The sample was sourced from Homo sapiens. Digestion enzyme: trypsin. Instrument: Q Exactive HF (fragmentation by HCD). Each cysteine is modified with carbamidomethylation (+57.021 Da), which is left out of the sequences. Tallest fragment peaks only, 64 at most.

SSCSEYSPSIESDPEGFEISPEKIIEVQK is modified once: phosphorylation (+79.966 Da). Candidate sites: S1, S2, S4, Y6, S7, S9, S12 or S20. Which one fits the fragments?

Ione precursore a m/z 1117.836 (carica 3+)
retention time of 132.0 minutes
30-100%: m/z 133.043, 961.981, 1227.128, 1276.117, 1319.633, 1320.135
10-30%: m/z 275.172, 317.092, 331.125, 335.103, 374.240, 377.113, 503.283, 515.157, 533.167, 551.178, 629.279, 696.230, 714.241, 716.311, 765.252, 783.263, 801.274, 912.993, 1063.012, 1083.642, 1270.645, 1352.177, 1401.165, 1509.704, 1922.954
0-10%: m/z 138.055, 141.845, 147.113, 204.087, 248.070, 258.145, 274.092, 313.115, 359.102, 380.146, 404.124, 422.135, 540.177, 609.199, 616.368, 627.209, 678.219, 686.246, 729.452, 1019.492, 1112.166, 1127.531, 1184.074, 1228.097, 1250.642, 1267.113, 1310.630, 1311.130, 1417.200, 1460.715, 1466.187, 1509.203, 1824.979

It is on S20, making the peptide SSCSEYSPSIESDPEGFEIS[Phospho]PEKIIEVQK. The fragment evidence, y16^2 at 961.981, y17^2 at 1019.492 and y16 at 1922.954, agrees with S20 but not with S12. Agreement with y16^2 at 961.981, y18^2 at 1063.012 and y16 at 1922.954 is found for S20 but not for S9. b7 at 801.274, y16^2 at 961.981 and y22^2 at 1276.117: consistent with S20, not with S7.

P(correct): 99%
Explained peaks: 133.043: imm C(cam), 147.113: y1, 248.070: internal SC, 258.145: y2-NH3, 275.172: y2, 317.092: b3-H2O, 335.103: b3, 359.102: internal CSE-H2O, 374.240: y3, 377.113: internal CSE, 380.146: internal SEY, 404.124: b4-H2O, 422.135: b4, 503.283: y4, 533.167: b5-H2O, 540.177: internal CSEY, 551.178: b5, 616.368: y5, 629.279: internal PSIESD, 686.246: a6, 696.230: b6-H2O, 714.241: b6, 729.452: y6, 783.263: b7-H2O, 801.274: b7, 912.993: y16-H3PO4^2, 961.981: y16^2, 1019.492: y17^2, 1063.012: y18^2, 1083.642: y9, 1112.166: p-NH3^3, 1127.531: y19^2, 1184.074: y20^2, 1227.128: y22-H3PO4^2, 1250.642: y10, 1267.113: y22-H2O^2, 1270.645: y23-H3PO4^2, 1276.117: y22^2, 1310.630: y23-H2O^2, 1311.130: y23-NH3^2, 1319.633: y23^2, 1320.135: y23^2 13C, 1352.177: y24-H3PO4^2, 1401.165: y24^2, 1509.203: y26^2, 1509.704: y26^2 13C, 1824.979: y16-H3PO4, 1922.954: y16